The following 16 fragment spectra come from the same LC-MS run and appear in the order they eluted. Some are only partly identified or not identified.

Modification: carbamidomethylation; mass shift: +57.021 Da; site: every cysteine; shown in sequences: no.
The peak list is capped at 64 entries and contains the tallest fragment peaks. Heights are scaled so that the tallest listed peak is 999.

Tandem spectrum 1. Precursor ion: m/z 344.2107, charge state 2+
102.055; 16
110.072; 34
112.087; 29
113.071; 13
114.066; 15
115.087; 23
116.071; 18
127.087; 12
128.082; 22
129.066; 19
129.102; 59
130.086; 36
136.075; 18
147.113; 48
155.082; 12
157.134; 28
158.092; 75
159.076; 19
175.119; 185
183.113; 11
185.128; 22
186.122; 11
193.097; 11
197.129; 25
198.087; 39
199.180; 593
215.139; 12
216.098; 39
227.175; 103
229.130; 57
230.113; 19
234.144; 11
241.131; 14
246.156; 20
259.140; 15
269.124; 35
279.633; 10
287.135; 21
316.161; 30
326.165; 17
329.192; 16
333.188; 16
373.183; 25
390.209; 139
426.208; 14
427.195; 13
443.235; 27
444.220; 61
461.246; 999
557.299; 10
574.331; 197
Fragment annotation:
  175.119 y1
  246.156 y2
  333.188 y3
  390.209 y4
  461.246 y5
  574.331 y6
  227.175 b2
  158.092 y1-NH3
  229.130 y2-NH3
  316.161 y3-NH3
  373.183 y4-NH3
  443.235 y5-H2O
  444.220 y5-NH3
  557.299 y6-NH3
  199.180 a2
  129.066 int. AG
  157.134 int. IA-CO
  159.076 int. SA
  185.128 int. IA
  198.087 int. AGS-H2O
  216.098 int. AGS
  287.135 int. AGSA
  112.087 immonium R-NH3
First choice: IIAGSAR
How sure: high
Molecular formula: C29H54N10O9
Measured neutral mass: 686.407 Da

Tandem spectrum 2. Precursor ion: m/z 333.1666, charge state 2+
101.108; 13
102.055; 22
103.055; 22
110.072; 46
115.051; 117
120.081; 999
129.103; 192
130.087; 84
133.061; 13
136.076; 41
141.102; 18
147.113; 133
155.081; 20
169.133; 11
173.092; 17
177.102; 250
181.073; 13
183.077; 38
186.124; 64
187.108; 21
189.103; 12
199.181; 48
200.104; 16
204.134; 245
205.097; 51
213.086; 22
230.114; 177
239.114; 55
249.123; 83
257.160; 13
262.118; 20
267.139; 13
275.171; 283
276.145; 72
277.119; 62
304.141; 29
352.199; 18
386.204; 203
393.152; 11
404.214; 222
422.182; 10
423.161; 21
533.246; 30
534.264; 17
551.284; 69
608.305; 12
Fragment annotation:
  147.113 y1
  204.134 y2
  275.171 y3
  404.214 y4
  551.284 y5
  276.145 y5²⁺
  608.305 y6
  115.051 b2
  262.118 b3
  129.103 y1-H2O
  130.087 y1-NH3
  186.124 y2-H2O
  187.108 y2-NH3
  257.160 y3-H2O
  386.204 y4-H2O
  267.139 y5-H2O²⁺
  177.102 int. GF-CO
  205.097 int. GF
  249.123 int. FE-CO
  277.119 int. FE
  101.108 immonium K
  102.055 immonium E
  120.081 immonium F
First choice: GGFEAGK
How sure: high
Molecular formula: C29H44N8O10
Measured neutral mass: 664.319 Da

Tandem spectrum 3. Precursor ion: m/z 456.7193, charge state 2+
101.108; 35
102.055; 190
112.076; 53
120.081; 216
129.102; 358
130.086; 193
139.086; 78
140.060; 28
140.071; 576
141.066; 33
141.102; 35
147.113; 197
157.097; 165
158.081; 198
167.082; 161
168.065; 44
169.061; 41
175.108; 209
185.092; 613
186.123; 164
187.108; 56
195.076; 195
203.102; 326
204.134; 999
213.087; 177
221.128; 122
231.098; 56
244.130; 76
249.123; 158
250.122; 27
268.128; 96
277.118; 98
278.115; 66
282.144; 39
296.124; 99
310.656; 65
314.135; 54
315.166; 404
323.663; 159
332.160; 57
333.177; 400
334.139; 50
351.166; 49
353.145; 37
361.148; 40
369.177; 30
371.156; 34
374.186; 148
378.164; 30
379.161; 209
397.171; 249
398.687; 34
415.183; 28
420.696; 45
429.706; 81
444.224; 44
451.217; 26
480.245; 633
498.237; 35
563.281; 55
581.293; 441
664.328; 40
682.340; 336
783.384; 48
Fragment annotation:
  147.113 y1
  204.134 y2
  333.177 y3
  480.245 y4
  581.293 y5
  682.340 y6
  783.384 y7
  231.098 b2
  129.102 y1-H2O
  130.086 y1-NH3
  186.123 y2-H2O
  187.108 y2-NH3
  315.166 y3-H2O
  563.281 y5-H2O
  282.144 y5-H2O²⁺
  664.328 y6-H2O
  213.087 b2-H2O
  314.135 b3-H2O
  415.183 b4-H2O
  102.055 a1
  203.102 a2
  221.128 int. TF-CO
  249.123 int. TF
  277.118 int. FE
  334.139 int. FEG
  378.164 int. TFE
  451.217 int. TTTF
  101.108 immonium K
  120.081 immonium F
First choice: ETTTFEGK
How sure: high
Molecular formula: C39H61N9O16
Measured neutral mass: 911.424 Da

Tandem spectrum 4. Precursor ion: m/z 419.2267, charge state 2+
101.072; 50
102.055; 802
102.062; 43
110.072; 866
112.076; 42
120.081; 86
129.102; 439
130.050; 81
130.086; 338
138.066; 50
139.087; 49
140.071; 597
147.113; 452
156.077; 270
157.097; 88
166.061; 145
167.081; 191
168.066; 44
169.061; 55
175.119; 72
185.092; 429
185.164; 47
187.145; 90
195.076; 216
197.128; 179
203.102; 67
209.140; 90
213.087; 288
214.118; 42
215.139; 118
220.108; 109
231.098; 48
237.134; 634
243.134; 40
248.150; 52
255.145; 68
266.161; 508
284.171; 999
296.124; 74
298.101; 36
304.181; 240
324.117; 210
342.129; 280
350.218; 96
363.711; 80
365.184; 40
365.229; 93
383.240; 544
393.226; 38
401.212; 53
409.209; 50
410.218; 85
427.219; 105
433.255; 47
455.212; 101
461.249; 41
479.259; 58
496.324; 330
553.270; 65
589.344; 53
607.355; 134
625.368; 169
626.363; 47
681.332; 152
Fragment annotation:
  147.113 y1
  284.171 y2
  383.240 y3
  496.324 y4
  625.368 y5
  363.711 y6²⁺
  213.087 b2
  342.129 b3
  455.212 b4
  129.102 y1-H2O
  130.086 y1-NH3
  266.161 y2-H2O
  365.229 y3-H2O
  607.355 y5-H2O
  304.181 y5-H2O²⁺
  195.076 b2-H2O
  324.117 b3-H2O
  185.092 a2
  427.219 a4
  410.218 prec-H2O²⁺
  203.102 int. TE-CO
  209.140 int. VH-CO
  215.139 int. EI-CO
  231.098 int. TE
  237.134 int. VH
  243.134 int. EI
  350.218 int. IVH
  479.259 int. EIVH
  101.072 immonium Q
  102.055 immonium E
  110.072 immonium H
First choice: [-17.0265]-QTEIVHK
How sure: high
Molecular formula: C37H60N10O12
Measured neutral mass: 836.439 Da

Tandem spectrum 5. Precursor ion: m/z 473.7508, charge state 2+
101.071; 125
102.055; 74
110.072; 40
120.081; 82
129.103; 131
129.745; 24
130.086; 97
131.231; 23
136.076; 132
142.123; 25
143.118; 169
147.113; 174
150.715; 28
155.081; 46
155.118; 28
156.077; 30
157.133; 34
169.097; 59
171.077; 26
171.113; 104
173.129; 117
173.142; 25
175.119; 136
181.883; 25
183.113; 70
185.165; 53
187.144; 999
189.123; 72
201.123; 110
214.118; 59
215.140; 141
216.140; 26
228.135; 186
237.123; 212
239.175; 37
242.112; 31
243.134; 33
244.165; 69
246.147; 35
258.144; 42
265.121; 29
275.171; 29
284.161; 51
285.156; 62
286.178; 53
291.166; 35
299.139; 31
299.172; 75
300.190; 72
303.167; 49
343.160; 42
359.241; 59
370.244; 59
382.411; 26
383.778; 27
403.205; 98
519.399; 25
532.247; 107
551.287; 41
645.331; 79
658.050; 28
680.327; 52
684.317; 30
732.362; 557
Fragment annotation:
  175.119 y1
  403.205 y3
  532.247 y4
  645.331 y5
  732.362 y6
  215.140 b2
  284.161 b3-H2O
  187.144 a2
  102.055 immonium E
First choice: TLSIENNR
How sure: high
Molecular formula: C38H67N13O15
Measured neutral mass: 945.487 Da

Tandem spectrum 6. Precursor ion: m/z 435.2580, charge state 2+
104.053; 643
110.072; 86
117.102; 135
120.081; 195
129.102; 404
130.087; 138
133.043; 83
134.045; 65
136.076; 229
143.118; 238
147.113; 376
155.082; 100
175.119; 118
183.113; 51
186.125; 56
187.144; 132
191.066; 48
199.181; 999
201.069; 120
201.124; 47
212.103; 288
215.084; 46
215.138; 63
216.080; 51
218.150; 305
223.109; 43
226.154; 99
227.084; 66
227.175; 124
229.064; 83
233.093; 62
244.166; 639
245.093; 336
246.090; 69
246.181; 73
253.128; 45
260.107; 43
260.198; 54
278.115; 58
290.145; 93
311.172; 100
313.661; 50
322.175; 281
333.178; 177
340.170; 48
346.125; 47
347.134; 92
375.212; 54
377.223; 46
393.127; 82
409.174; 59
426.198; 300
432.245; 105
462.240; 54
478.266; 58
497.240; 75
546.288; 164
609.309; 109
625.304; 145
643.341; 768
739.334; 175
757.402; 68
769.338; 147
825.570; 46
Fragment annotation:
  147.113 y1
  218.150 y2
  333.178 y3
  432.245 y4
  546.288 y5
  643.341 y6
  322.175 y6²⁺
  227.175 b2
  129.102 y1-H2O
  130.087 y1-NH3
  201.124 y2-NH3
  313.661 y6-NH3²⁺
  199.181 a2
  311.172 int. PNV
  426.198 int. PNVD
First choice: LIPNVDAK
How sure: high
Molecular formula: C39H68N10O12
Measured neutral mass: 868.501 Da

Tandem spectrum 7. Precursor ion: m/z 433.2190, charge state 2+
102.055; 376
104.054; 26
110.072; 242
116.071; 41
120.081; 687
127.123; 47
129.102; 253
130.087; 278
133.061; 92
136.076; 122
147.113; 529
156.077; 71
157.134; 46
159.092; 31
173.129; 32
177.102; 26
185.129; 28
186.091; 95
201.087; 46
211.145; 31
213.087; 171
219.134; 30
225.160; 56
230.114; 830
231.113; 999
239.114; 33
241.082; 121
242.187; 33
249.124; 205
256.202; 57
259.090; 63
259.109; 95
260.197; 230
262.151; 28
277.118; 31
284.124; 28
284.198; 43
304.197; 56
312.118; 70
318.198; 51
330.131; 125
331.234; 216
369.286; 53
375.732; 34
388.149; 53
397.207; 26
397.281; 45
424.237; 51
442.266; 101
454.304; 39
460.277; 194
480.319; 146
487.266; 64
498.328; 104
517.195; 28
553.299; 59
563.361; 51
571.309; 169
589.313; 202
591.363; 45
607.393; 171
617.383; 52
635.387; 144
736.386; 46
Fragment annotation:
  147.113 y1
  260.197 y2
  331.234 y3
  460.277 y4
  736.386 y6
  277.118 b2
  129.102 y1-H2O
  130.087 y1-NH3
  242.187 y2-H2O
  442.266 y4-H2O
  571.309 y5-H2O
  259.109 b2-H2O
  388.149 b3-H2O
  517.195 b4-H2O
  102.055 a1
  249.124 a2
  157.134 int. AL-CO
  185.129 int. AL
  201.087 int. EA
  241.082 int. EE-H2O
  259.090 int. EE
  312.118 int. EEA-H2O
  330.131 int. EEA
  120.081 immonium F
First choice: EFEEALK
How sure: high
Molecular formula: C39H60N8O14
Measured neutral mass: 864.423 Da

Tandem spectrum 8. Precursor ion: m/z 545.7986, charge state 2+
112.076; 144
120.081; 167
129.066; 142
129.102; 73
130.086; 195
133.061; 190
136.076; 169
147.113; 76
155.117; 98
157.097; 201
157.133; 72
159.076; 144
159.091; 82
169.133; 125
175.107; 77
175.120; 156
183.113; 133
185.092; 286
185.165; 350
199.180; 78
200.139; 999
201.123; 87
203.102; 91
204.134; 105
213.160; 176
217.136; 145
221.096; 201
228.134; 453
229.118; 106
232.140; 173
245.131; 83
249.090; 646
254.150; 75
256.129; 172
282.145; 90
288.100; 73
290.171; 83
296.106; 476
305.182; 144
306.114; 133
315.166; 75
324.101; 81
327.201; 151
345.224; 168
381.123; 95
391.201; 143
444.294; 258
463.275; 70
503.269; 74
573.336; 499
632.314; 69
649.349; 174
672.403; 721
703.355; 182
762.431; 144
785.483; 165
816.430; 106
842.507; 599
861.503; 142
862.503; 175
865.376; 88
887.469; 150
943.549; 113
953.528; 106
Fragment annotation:
  175.120 y1
  232.140 y2
  345.224 y3
  444.294 y4
  573.336 y5
  672.403 y6
  785.483 y7
  842.507 y8
  943.549 y9
  249.090 b2
  306.114 b3
  463.275 y9-H2O²⁺
  185.092 b2-CH4SO
  288.100 b3-H2O
  221.096 a2
First choice: M[+15.9949]TGIVEVIGR
How sure: high
Molecular formula: C46H83N13O15S
Measured neutral mass: 1089.583 Da
Apparently also in the isolation window: NIVIGTSVTGK/2 at m/z 544.82, with y1 147.113, y2 204.134, b2 228.134, y3 305.182, b3 327.201, y7 649.349, y8 762.431, y9 861.503

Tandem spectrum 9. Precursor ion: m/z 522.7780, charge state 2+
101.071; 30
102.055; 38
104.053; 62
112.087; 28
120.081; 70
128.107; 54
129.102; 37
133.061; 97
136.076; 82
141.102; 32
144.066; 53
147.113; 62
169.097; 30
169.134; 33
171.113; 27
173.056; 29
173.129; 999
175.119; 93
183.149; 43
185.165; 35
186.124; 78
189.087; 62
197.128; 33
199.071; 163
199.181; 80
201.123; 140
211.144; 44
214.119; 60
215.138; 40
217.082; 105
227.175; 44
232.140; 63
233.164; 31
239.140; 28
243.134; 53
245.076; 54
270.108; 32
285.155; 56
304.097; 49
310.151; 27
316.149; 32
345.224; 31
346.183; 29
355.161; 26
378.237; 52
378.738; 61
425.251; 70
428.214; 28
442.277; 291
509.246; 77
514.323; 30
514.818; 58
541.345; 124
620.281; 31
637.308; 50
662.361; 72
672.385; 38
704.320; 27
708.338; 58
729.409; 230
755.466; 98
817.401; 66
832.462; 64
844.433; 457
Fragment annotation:
  175.119 y1
  232.140 y2
  345.224 y3
  442.277 y4
  541.345 y5
  672.385 y6
  729.409 y7
  844.433 y8
  201.123 b2
  316.149 b3
  425.251 y4-NH3
  355.161 b4-H2O
  173.129 a2
  169.134 int. VP-CO
  171.113 int. IG
  173.056 int. DG
  183.149 int. PI-CO
  197.128 int. VP
  211.144 int. PI
  304.097 int. DGM
  104.053 immonium M
  112.087 immonium R-NH3
First choice: SIDGMVPIGR
How sure: high
Molecular formula: C44H77N13O14S
Measured neutral mass: 1043.541 Da

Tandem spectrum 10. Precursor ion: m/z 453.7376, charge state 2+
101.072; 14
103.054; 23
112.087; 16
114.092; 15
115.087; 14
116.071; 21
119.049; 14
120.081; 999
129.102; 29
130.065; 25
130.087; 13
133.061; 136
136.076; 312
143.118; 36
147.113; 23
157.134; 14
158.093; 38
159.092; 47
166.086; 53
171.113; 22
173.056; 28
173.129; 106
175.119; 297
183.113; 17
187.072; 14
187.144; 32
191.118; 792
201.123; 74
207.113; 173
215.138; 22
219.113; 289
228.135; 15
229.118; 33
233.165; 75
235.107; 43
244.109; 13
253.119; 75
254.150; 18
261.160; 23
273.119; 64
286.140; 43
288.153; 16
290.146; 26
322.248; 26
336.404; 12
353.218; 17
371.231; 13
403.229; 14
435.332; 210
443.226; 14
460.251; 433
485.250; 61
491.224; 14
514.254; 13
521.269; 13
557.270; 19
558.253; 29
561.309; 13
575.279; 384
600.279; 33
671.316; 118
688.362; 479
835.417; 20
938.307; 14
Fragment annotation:
  175.119 y1
  290.146 y2
  403.229 y3
  460.251 y4
  575.279 y5
  688.362 y6
  219.113 b2
  158.093 y1-NH3
  273.119 y2-NH3
  443.226 y4-NH3
  557.270 y5-H2O
  558.253 y5-NH3
  191.118 a2
  143.118 int. GI-CO
  171.113 int. GI
  173.056 int. DG
  201.123 int. LD-CO
  229.118 int. LD
  233.165 int. FL-CO
  261.160 int. FL
  286.140 int. LDG
  112.087 immonium R-NH3
  120.081 immonium F
First choice: AFLDGIDR
How sure: high
Molecular formula: C40H63N11O13
Measured neutral mass: 905.461 Da

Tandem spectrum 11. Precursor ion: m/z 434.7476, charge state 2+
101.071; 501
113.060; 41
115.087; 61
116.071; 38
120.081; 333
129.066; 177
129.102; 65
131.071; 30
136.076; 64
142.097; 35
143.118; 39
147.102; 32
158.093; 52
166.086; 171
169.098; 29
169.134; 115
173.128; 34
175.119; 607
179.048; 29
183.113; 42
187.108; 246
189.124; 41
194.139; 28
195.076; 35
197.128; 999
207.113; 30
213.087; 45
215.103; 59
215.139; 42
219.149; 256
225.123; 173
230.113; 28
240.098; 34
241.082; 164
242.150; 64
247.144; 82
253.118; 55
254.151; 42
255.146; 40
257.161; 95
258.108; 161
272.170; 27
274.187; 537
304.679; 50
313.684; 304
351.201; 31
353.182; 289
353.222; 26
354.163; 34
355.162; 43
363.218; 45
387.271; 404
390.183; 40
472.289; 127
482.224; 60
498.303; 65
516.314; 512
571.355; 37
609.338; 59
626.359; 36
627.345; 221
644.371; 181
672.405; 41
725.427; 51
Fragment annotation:
  175.119 y1
  274.187 y2
  387.271 y3
  516.314 y4
  644.371 y5
  225.123 b2
  353.182 b3
  482.224 b4
  158.093 y1-NH3
  257.161 y2-NH3
  498.303 y4-H2O
  626.359 y5-H2O
  627.345 y5-NH3
  313.684 y5-H2O²⁺
  207.113 b2-H2O
  197.128 a2
  230.113 int. QE-CO
  240.098 int. QE-H2O
  242.150 int. IQ
  258.108 int. QE
  101.071 immonium Q
First choice: [-17.0265]-QIQEIVR
How sure: high
Molecular formula: C38H65N11O12
Measured neutral mass: 867.481 Da

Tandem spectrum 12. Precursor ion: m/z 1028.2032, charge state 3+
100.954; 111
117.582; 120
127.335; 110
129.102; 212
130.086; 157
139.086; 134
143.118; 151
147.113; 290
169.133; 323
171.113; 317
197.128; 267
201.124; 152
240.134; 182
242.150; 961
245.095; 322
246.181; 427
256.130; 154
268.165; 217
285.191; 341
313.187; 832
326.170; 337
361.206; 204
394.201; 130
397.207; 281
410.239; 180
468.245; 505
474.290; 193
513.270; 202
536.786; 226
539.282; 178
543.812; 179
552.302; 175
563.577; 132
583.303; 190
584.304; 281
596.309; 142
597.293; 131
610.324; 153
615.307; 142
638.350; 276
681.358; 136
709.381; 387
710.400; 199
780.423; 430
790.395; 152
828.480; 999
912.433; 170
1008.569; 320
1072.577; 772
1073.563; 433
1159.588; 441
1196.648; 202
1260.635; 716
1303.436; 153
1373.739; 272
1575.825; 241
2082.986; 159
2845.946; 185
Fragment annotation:
  147.113 y1
  246.181 y2
  361.206 y3
  474.290 y4
  828.480 y8
  1072.577 y10
  536.786 y10²⁺
  1159.588 y11
  1260.635 y12
  1373.739 y13
  1575.825 y15
  171.113 b2
  242.150 b3
  313.187 b4
  410.239 b5
  638.350 b7
  709.381 b8
  780.423 b9
  129.102 y1-H2O
  130.086 y1-NH3
  1008.569 y10-CH4SO
  1196.648 y12-CH4SO
  143.118 a2
  285.191 a4
  169.133 int. PV-CO
  197.128 int. PV
  201.124 int. SI
  240.134 int. AAP
  245.095 int. PM[+15.9949]
  268.165 int. APV
  326.170 int. PVE
  397.207 int. APVE
  468.245 int. PVEAA
  583.303 int. PGSILD
First choice: VAAAPVEAAPAATATTGGTTITSPM[+15.9949]PGSILDVK
How sure: high
Molecular formula: C133H224N34O47S
Measured neutral mass: 3081.588 Da

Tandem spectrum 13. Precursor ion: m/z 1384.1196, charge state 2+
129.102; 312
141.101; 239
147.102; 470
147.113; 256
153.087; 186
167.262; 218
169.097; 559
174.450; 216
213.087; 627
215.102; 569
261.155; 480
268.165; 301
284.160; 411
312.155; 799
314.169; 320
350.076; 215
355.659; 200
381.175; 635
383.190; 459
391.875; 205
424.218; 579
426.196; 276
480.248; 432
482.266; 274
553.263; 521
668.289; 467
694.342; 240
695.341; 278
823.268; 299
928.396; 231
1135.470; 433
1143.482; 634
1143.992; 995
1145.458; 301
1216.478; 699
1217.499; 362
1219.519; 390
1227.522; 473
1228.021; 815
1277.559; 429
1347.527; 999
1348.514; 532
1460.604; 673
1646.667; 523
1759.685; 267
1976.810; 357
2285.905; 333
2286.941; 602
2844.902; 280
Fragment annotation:
  147.113 y1
  261.155 y2
  424.218 y3
  553.263 y4
  668.289 y5
  1145.458 y8
  1216.478 y9
  1347.527 y10
  1460.604 y11
  1143.482 y19²⁺
  1227.522 y21²⁺
  215.102 b2
  314.169 b3
  482.266 b5
  694.342 b7
  129.102 y1-H2O
  268.165 int. VPA
  312.155 int. DVP
  381.175 int. PAPD
  383.190 int. DVPA
  426.196 int. PDVN
  480.248 int. PAPDV
  1143.992 y19²⁺ iso1
  1228.021 y21²⁺ iso1
First choice: VDVPAPDVNTNGQIMAW[+15.9949]M[+15.9949]QDEYNK
How sure: fairly high
Next best: VDVPAPDVNTNGQIM[+15.9949]AWM[+15.9949]QDEYNK - very low
Molecular formula: C118H179N31O42S2
Measured neutral mass: 2766.225 Da

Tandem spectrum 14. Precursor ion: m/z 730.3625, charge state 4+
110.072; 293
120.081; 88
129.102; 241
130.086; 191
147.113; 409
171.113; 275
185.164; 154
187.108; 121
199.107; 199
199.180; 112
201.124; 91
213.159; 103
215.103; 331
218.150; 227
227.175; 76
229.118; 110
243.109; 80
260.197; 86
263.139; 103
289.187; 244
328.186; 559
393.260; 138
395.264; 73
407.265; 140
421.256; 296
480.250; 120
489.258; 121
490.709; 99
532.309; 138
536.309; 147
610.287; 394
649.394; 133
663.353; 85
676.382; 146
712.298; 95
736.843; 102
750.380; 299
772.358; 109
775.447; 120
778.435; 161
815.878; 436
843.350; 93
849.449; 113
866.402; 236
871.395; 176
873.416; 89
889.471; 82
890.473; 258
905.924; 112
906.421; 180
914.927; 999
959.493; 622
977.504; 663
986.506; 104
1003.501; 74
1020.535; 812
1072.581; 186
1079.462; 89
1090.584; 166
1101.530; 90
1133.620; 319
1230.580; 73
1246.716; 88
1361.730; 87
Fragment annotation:
  147.113 y1
  218.150 y2
  289.187 y3
  532.309 y6
  663.353 y7
  750.380 y8
  849.449 y9
  986.506 y10
  1101.530 y11
  1230.580 y12
  736.843 y14²⁺
  772.358 y15²⁺
  815.878 y16²⁺
  866.402 y17²⁺
  914.927 y18²⁺
  610.287 y18³⁺
  213.159 b2
  421.256 b4
  676.382 b7
  775.447 b8
  890.473 b9
  977.504 b10
  489.258 b10²⁺
  1090.584 b11
  129.102 y1-H2O
  130.086 y1-NH3
  201.124 y2-NH3
  905.924 y18-H2O²⁺
  906.421 y18-NH3²⁺
  959.493 b10-H2O
  480.250 b10-H2O²⁺
  1072.581 b11-H2O
  185.164 a2
  393.260 a4
  171.113 int. VA
  187.108 int. SV
  199.107 int. PT
  215.103 int. VD
  243.109 int. NQ
  110.072 immonium H
First choice: VLAHPASVDSIPTSANQEDHVSMGSVAAK
How sure: high
Molecular formula: C123H200N36O44S
Measured neutral mass: 2917.421 Da

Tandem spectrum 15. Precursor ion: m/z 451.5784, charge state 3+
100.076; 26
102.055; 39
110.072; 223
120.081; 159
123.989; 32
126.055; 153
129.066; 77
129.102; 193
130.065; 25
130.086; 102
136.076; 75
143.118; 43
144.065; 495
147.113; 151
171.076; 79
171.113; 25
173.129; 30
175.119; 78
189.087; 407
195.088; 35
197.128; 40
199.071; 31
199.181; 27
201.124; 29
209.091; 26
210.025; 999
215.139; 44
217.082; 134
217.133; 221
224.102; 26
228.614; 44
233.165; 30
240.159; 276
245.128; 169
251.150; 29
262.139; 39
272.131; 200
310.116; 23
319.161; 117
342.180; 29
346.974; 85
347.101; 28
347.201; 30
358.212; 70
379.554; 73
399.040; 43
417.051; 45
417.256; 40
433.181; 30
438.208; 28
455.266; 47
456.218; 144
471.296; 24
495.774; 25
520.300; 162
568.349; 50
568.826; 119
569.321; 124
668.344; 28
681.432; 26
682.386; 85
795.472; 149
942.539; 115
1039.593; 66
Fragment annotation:
  175.119 y1
  668.344 y5
  102.055 a1
  215.139 a2
  110.072 immonium H
First choice: EITDLLENHIR
How sure: low
Measured neutral mass: 1351.713 Da

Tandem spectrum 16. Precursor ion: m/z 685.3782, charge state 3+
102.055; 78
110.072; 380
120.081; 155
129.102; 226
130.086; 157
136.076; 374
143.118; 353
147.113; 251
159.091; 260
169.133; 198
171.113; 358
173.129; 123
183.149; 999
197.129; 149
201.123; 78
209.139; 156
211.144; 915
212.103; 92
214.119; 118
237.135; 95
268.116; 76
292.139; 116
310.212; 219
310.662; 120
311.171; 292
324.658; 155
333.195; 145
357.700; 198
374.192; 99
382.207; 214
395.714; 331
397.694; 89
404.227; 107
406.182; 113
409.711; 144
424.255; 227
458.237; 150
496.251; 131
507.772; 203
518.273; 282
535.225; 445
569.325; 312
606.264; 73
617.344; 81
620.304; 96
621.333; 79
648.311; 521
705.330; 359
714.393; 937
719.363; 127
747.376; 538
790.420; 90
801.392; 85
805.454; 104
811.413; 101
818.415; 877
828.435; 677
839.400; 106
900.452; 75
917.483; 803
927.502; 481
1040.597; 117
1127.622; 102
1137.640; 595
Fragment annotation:
  147.113 y1
  333.195 y2
  404.227 y3
  518.273 y4
  617.344 y5
  714.393 y6
  357.700 y6²⁺
  828.435 y7
  927.502 y8
  1040.597 y9
  1137.640 y10
  569.325 y10²⁺
  171.113 b2
  705.330 b7
  818.415 b8
  409.711 b8²⁺
  917.483 b9
  507.772 b10²⁺
  1127.622 b11
  129.102 y1-H2O
  130.086 y1-NH3
  811.413 y7-NH3
  801.392 b8-NH3
  900.452 b9-NH3
  143.118 a2
  790.420 a8
  169.133 int. VP-CO
  183.149 int. PL-CO
  197.129 int. VP
  211.144 int. PL
  212.103 int. NP
  214.119 int. VN
  292.139 int. PGH
  310.212 int. IVP
  311.171 int. VNP
  382.207 int. PVNA
  406.182 int. PGHN
  424.255 int. PLVN
  535.225 int. PGHNE
  648.311 int. PGHNEI
  102.055 immonium E
  110.072 immonium H
  159.091 immonium W
First choice: VAPGHNEIVPLVNPVNAWK
How sure: high
Molecular formula: C95H148N26O25
Measured neutral mass: 2053.113 Da

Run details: Protein cleavage by trypsin. Instrument = Q Exactive HF; fragmentation = HCD.